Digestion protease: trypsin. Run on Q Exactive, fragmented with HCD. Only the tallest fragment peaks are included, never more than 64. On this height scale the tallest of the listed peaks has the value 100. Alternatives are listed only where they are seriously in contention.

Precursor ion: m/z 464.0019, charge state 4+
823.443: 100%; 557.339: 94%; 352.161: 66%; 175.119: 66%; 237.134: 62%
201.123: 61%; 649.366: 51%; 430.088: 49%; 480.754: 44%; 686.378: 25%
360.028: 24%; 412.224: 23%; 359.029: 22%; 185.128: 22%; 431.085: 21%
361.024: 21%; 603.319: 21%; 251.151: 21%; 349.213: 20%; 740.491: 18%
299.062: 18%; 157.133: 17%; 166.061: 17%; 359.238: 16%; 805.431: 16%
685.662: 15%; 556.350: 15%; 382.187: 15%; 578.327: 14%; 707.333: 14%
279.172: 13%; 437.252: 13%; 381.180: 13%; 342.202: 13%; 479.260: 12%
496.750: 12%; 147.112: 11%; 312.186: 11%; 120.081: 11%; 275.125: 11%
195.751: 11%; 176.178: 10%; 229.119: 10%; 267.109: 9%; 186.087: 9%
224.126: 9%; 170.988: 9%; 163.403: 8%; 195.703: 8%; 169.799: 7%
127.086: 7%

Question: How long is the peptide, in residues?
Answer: Length: 16 residues.

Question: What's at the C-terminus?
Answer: R, that is, arginine.

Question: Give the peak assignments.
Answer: 175.119 = y1, 359.238 = y3, 557.339 = y5, 279.172 = y5++, 686.378 = y6, 823.443 = y7, 412.224 = y7++, 480.754 = y8++, 237.134 = b2, 352.161 = b3, 578.327 = b5, 649.366 = b6, 805.431 = y7-H2O, 157.133 = int. IA-CO, 185.128 = int. IA, 201.123 = int. DL-CO, 229.119 = int. DL, 251.151 = int. LH, 267.109 = int. HE, 275.125 = int. HH, 342.202 = int. DLI, 382.187 = int. MLH, 479.260 = int. HDLI

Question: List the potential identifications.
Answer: VHDLIAMLHHEPTALR
Match confidence: confident

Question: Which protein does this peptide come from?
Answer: Porphobilinogen deaminase (hemC, A0A2K8U619), residues 211 to 226.